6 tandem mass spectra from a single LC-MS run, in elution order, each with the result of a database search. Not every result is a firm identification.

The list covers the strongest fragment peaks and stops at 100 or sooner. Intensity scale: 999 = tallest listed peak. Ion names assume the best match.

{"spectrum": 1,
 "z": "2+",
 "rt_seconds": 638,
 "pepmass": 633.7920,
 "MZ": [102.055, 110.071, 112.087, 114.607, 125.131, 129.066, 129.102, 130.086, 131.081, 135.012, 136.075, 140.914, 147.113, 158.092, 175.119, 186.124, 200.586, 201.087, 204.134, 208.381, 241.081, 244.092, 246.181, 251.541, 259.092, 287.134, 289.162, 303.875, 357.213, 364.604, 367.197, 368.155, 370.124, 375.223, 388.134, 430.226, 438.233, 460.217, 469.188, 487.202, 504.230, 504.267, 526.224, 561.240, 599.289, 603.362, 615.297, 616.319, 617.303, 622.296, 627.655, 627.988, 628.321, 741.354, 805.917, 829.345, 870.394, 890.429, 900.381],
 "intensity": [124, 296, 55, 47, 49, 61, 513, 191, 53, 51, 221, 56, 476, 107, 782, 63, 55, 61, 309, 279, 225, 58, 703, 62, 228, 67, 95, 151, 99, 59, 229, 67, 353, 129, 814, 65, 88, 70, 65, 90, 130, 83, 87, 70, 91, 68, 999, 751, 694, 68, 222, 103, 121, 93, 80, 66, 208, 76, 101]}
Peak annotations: 147.113 = y1 | 204.134 = y2 | 367.197 = y3 | 438.233 = y4 | 741.354 = y6 | 870.394 = y7 | 504.230 = y8++ | 526.224 = b5 | 829.345 = b7 | 900.381 = b8 | 129.102 = y1-H2O | 130.086 = y1-NH3 | 186.124 = y2-H2O | 131.081 = a2 | 368.155 = internal THE | 102.055 = imm. E | 110.071 = imm. H | 136.075 = imm. Y
Shortlist:
1. ASTHETW[+15.9949]AYGK: likely

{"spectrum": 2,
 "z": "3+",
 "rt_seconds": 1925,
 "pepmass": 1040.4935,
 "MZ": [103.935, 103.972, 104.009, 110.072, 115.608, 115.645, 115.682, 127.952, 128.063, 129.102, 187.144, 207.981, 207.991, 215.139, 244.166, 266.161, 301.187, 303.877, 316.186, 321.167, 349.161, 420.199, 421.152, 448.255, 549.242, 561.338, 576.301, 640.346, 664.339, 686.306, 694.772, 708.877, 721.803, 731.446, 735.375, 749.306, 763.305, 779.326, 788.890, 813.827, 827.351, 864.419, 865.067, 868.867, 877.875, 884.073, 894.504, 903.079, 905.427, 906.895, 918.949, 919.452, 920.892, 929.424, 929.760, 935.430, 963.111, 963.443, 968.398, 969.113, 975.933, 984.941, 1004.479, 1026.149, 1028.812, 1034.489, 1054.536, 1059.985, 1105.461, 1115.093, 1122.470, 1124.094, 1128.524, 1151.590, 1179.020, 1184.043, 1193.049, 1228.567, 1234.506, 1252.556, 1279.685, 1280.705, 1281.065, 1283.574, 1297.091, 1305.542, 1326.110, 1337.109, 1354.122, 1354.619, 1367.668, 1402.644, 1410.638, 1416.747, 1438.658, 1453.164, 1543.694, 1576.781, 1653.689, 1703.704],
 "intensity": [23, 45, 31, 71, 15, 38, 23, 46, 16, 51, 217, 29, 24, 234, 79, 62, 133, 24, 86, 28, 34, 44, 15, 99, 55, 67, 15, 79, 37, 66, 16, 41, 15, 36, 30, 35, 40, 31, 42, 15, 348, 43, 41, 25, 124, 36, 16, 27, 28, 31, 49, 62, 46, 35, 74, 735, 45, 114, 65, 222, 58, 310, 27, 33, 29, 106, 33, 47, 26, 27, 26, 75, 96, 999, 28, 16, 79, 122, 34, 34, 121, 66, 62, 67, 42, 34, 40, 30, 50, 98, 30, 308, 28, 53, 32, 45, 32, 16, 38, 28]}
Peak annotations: 244.166 = y2 | 301.187 = y3 | 448.255 = y4 | 561.338 = y5 | 731.446 = y7 | 894.504 = y8 | 1054.536 = y9 | 1151.590 = y10 | 576.301 = y10++ | 1279.685 = y11 | 640.346 = y11++ | 1416.747 = y12 | 708.877 = y12++ | 1576.781 = y13 | 788.890 = y13++ | 918.949 = y15++ | 1059.985 = y18++ | 1128.524 = y19++ | 1193.049 = y20++ | 1228.567 = y21++ | 1297.091 = y22++ | 1354.122 = y24++ | 1402.644 = y25++ | 935.430 = y25+++ | 1453.164 = y26++ | 969.113 = y26+++ | 215.139 = b2 | 316.186 = b3 | 664.339 = b7 | 735.375 = b8 | 864.419 = b9 | 1283.574 = b13 | 1543.694 = b15 | 1703.704 = b16 | 920.892 = b17++ | 984.941 = b18++ | 1438.658 = b26++ | 129.102 = y1-H2O | 1184.043 = y20-H2O++ | 975.933 = b18-H2O++ | 187.144 = a2 | 1034.489 = prec-H2O+++ | 266.161 = internal HK | 349.161 = internal PGGH | 420.199 = internal PGGHA | 421.152 = internal PYC[+57.0215] | 549.242 = internal PGGHAE | 686.306 = internal PYC[+57.0215]HK | 110.072 = imm. H | 919.452 = y15++ isotope | 1354.619 = y24++ isotope
Shortlist:
1. TLTPGGHAEHD[-18.0106]GQPYC[+57.0215]HKPC[+57.0215]YGILFGPK: very likely
Chemical formula: C140H203N39O39S2 | Precursor error: +1.4 ppm | Cleavages seen: 20 of 27

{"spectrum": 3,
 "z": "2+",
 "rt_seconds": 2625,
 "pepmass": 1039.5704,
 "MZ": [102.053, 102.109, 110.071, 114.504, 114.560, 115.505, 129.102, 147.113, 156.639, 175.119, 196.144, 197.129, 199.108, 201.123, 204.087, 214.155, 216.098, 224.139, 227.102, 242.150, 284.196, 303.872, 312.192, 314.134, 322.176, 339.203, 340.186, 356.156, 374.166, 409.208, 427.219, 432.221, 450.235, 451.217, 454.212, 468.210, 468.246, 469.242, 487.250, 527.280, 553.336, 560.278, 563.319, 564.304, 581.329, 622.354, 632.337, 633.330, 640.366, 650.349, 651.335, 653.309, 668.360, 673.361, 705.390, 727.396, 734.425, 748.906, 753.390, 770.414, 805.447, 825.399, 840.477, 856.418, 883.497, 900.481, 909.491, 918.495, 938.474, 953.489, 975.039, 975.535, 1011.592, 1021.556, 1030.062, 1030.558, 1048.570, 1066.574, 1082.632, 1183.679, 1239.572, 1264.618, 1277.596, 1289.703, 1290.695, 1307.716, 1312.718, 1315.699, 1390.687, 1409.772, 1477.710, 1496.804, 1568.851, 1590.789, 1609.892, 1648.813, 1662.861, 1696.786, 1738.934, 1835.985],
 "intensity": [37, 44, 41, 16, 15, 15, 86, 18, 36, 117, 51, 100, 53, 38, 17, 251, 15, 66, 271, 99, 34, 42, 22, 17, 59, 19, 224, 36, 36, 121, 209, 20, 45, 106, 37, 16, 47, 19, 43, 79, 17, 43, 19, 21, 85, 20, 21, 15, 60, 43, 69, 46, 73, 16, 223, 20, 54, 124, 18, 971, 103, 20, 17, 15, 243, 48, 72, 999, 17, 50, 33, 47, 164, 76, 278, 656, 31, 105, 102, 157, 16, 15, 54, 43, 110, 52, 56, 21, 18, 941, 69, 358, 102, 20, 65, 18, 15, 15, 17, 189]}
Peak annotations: 175.119 = y1 | 432.221 = y3 | 560.278 = y4 | 673.361 = y5 | 770.414 = y6 | 883.497 = y7 | 1011.592 = y8 | 1082.632 = y9 | 1183.679 = y10 | 1312.718 = y11 | 1409.772 = y12 | 705.390 = y12++ | 1496.804 = y13 | 748.906 = y13++ | 1609.892 = y14 | 805.447 = y14++ | 1738.934 = y15 | 1835.985 = y16 | 918.495 = y16++ | 975.039 = y17++ | 242.150 = b2 | 339.203 = b3 | 468.246 = b4 | 581.329 = b5 | 668.360 = b6 | 1307.716 = b12 | 753.390 = y6-NH3 | 909.491 = y16-H2O++ | 224.139 = b2-H2O | 322.176 = b3-NH3 | 450.235 = b4-H2O | 451.217 = b4-NH3 | 563.319 = b5-H2O | 564.304 = b5-NH3 | 650.349 = b6-H2O | 651.335 = b6-NH3 | 1289.703 = b12-H2O | 1290.695 = b12-NH3 | 214.155 = a2 | 553.336 = a5 | 640.366 = a6 | 1030.062 = prec-H2O++ | 1030.558 = prec-NH3++ | 199.108 = internal PE-CO | 201.123 = internal LS | 227.102 = internal PE | 314.134 = internal SPE | 340.186 = internal LPE | 427.219 = internal PELS | 527.280 = internal PETAK | 653.309 = internal PELSPE | 975.535 = y17++ isotope
Shortlist:
1. QLPELSPETAKIPLQQER with an M+1 precursor: near certain
Chemical formula: C91H153N25O30 | Cleavages seen: 16 of 17

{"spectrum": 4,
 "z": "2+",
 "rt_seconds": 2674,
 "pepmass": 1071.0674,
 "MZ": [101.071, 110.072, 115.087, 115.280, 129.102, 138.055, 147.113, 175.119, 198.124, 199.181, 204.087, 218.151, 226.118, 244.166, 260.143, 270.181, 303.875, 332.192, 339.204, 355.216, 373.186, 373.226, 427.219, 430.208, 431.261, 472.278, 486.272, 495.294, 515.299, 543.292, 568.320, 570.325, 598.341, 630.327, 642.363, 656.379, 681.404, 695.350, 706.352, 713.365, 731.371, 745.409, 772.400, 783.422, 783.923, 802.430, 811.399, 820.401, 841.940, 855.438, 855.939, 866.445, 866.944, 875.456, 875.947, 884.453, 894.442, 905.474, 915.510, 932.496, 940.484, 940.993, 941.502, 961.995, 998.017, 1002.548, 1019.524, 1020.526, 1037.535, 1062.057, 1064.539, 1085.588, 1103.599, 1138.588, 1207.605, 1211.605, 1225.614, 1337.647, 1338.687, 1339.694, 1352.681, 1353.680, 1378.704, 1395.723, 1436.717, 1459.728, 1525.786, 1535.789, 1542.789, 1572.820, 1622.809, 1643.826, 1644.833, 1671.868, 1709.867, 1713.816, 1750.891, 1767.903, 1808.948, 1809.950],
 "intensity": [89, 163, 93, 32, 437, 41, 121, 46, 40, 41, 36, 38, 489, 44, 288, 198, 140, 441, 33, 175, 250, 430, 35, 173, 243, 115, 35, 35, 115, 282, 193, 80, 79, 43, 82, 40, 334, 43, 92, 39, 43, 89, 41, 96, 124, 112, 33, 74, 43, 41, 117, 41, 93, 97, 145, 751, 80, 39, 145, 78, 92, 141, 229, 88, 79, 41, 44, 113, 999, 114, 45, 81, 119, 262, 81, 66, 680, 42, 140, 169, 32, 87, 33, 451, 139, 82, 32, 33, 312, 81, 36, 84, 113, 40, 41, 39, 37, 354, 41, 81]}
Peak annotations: 147.113 = y1 | 218.151 = y2 | 332.192 = y3 | 431.261 = y4 | 568.320 = y5 | 681.404 = y6 | 940.484 = y9 | 1037.535 = y10 | 1138.588 = y11 | 1225.614 = y12 | 1338.687 = y13 | 1395.723 = y14 | 1542.789 = y15 | 1767.903 = y17 | 884.453 = y17++ | 940.993 = y18++ | 260.143 = b2 | 373.226 = b3 | 598.341 = b5 | 745.409 = b6 | 802.430 = b7 | 915.510 = b8 | 1002.548 = b9 | 1103.599 = b10 | 1459.728 = b14 | 1572.820 = b15 | 1709.867 = b16 | 855.438 = b16++ | 1808.948 = b17 | 961.995 = b18++ | 129.102 = y1-H2O | 866.445 = y8-NH3 | 1019.524 = y10-H2O | 1207.605 = y12-H2O | 1378.704 = y14-NH3 | 1750.891 = y17-NH3 | 875.456 = y17-H2O++ | 875.947 = y17-NH3++ | 355.216 = b3-H2O | 1085.588 = b10-H2O | 543.292 = b10-H2O++ | 1062.057 = prec-NH3++ | 198.124 = internal PQ-CO | 226.118 = internal PQ | 339.204 = internal LPQ | 373.186 = internal PQF | 430.208 = internal PQFG | 486.272 = internal LPQF | 630.327 = internal PQFGIS | 101.071 = imm. Q | 110.072 = imm. H | 855.939 = b16++ isotope | 941.502 = y18++ isotope | 1020.526 = y10-H2O isotope | 1339.694 = y13 isotope | 1809.950 = b17 isotope
Shortlist:
1. MKLPQFGISTPGSDLHVNAK with an M+1 precursor: near certain
Chemical formula: C95H154N26O28S | Cleavages seen: 15 of 19

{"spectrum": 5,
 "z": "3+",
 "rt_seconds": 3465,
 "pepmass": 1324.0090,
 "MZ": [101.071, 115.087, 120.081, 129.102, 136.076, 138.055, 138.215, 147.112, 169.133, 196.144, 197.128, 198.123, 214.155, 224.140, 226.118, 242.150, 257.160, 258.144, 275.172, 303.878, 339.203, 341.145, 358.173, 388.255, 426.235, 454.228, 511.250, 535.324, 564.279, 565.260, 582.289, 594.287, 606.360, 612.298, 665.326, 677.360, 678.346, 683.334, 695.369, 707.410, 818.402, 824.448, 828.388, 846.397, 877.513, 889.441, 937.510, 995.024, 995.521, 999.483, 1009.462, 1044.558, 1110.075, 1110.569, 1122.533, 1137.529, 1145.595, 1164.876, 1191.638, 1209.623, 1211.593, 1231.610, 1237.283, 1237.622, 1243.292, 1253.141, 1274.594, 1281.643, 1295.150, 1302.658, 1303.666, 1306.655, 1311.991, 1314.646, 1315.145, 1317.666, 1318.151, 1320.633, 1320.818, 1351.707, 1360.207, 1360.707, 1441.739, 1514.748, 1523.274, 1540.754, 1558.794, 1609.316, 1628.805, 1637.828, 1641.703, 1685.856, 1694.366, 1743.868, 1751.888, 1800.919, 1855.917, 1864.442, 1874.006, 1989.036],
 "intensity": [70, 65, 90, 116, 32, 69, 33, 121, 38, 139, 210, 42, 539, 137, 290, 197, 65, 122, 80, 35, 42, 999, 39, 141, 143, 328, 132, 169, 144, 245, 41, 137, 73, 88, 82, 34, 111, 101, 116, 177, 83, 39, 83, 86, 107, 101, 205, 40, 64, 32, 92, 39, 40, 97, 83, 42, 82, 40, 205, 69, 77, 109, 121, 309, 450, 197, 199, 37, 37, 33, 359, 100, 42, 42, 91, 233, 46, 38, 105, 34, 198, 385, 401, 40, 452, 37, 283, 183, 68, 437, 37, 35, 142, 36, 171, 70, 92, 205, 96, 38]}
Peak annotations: 147.112 = y1 | 275.172 = y2 | 388.255 = y3 | 535.324 = y4 | 606.360 = y5 | 707.410 = y6 | 877.513 = y8 | 1191.638 = y11 | 1306.655 = y12 | 1874.006 = y17 | 937.510 = y17++ | 1989.036 = y18 | 995.024 = y18++ | 1044.558 = y19++ | 1110.075 = y20++ | 1145.595 = y21++ | 1209.623 = y22++ | 1253.141 = y23++ | 1303.666 = y24++ | 1360.207 = y25++ | 1441.739 = y26++ | 1523.274 = y27++ | 1558.794 = y28++ | 1609.316 = y29++ | 1637.828 = y30++ | 1694.366 = y31++ | 1751.888 = y32++ | 1864.442 = y34++ | 1243.292 = y34+++ | 242.150 = b2 | 339.203 = b3 | 582.289 = b5 | 695.369 = b6 | 129.102 = y1-H2O | 257.160 = y2-H2O | 258.144 = y2-NH3 | 1295.150 = y24-NH3++ | 1351.707 = y25-NH3++ | 1514.748 = y27-NH3++ | 1628.805 = y30-H2O++ | 1685.856 = y31-NH3++ | 1855.917 = y34-NH3++ | 224.140 = b2-H2O | 564.279 = b5-H2O | 565.260 = b5-NH3 | 677.360 = b6-H2O | 678.346 = b6-NH3 | 101.071 = a1 | 214.155 = a2 | 1317.666 = prec-H2O+++ | 198.123 = internal PQ-CO | 226.118 = internal PQ | 341.145 = internal PQD | 454.228 = internal LPQD | 511.250 = internal PQDLG | 612.298 = internal PQDLGT | 120.081 = imm. F | 136.076 = imm. Y | 995.521 = y18++ isotope | 1110.569 = y20++ isotope | 1360.707 = y25++ isotope
Shortlist:
1. QLPQDLGTAYYLTSQAMVDNLALRDGQEGITAFLQK with an M+1 precursor: near certain
Chemical formula: C175H278N46O57S | Cleavages seen: 27 of 35

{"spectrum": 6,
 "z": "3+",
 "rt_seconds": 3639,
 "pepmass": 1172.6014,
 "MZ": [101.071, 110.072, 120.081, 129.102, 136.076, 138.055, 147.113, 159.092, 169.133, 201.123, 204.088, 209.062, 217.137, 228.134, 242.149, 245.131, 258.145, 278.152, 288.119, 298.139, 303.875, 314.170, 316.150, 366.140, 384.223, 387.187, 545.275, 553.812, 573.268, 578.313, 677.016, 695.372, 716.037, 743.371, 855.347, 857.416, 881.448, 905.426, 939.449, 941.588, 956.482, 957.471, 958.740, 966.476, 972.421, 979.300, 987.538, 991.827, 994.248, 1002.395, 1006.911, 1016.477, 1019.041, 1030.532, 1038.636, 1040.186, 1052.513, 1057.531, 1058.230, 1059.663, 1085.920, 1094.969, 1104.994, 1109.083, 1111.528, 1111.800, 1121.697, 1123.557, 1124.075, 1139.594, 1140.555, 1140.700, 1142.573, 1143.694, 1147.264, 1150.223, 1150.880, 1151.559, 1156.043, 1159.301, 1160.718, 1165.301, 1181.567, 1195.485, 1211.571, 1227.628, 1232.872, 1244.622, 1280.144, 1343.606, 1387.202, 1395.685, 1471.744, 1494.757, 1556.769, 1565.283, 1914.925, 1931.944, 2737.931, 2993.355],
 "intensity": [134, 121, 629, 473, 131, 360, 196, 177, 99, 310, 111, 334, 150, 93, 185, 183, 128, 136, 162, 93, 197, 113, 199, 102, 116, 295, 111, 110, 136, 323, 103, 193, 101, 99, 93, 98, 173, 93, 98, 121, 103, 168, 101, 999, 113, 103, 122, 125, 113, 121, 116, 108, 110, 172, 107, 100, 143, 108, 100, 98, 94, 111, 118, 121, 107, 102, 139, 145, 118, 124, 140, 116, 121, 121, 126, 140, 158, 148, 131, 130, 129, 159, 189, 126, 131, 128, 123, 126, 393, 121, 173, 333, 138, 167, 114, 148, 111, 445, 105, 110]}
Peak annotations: 147.113 = y1 | 695.372 = y6 | 881.448 = y7 | 1395.685 = y12 | 1494.757 = y13 | 1931.944 = y17 | 966.476 = y17++ | 1030.532 = y18++ | 1244.622 = y21++ | 1280.144 = y22++ | 1471.744 = y26++ | 201.123 = b2 | 316.150 = b3 | 387.187 = b4 | 573.268 = b5 | 743.371 = b7 | 857.416 = b8 | 956.482 = b9 | 129.102 = y1-H2O | 258.145 = y2-NH3 | 1914.925 = y17-NH3 | 957.471 = y17-H2O++ | 298.139 = b3-H2O | 939.449 = b9-NH3 | 545.275 = a5 | 288.119 = internal TDA | 314.170 = internal ALE | 384.223 = internal GLNV | 101.071 = imm. Q | 136.076 = imm. Y | 159.092 = imm. W
Shortlist:
1. VTDAWGLNVALEWKPPQDVGNTELWGYTVQK with an M+1 precursor: very likely
Chemical formula: C162H240N40O48 | Cleavages seen: 15 of 30

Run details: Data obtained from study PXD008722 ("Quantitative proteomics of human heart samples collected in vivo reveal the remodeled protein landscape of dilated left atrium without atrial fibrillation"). The sample was prepared from Homo sapiens. Conditions of this sample: material: right atrium biopsy; clinical group: mitral valve regurgitation; fraction: 5. Proteolysis was carried out with trypsin. Measured on Q Exactive (HCD).